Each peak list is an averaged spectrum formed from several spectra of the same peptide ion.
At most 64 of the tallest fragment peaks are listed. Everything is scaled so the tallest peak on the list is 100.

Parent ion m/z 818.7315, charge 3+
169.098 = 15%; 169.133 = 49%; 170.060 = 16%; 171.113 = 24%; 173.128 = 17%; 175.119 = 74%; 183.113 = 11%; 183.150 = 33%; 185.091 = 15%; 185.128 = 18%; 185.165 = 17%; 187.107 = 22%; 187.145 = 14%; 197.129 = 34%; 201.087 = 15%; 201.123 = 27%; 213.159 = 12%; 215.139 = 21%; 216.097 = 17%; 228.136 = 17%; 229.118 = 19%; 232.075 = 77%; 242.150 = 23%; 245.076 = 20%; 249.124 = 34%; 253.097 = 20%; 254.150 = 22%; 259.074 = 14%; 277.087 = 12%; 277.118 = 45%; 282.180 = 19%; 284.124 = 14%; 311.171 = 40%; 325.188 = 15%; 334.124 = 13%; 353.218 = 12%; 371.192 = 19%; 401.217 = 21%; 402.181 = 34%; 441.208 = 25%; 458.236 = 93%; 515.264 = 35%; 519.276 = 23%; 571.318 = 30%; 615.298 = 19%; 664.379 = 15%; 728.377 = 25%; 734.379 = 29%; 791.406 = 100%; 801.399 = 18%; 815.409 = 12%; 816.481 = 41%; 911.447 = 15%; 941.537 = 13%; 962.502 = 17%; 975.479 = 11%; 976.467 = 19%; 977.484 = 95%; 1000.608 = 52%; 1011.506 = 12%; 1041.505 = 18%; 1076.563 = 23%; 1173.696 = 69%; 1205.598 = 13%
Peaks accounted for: 175.119 is y1 +R | 458.236 is y4 +PGE | 571.318 is y5 +L | 734.379 is y6 +Y | 791.406 is y7 +G | 977.484 is y8 +W | 1076.563 is y9 +V | 1205.598 is y10 +E | 334.124 is b2 +WM(ox) | 615.298 is b5 +API | 728.377 is b6 +L | 815.409 is b7 +S | 962.502 is b8 +F | 441.208 is y4-NH3 | 911.447 is y16-H2O^2+ | 664.379 is b6-CH4SO | 282.180 is internal API | 284.124 is internal PGE
Best hit: WM(ox)APILSFTADEVWGYLPGER (fairly high)
Modified residues: oxidation on M2 | Elemental formula: C115H164N26O32S | Monoisotopic mass: 2453.1726 Da | Share of listed intensity explained: 36% | Backbone bonds with an ion: 13 of 20 | Taxon: Escherichia coli | Stretches of unproven order: W1-M2, A3-I5, T9-D11, P18-E20

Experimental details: The sample comes from Escherichia coli. Fragmentation technique: HCD.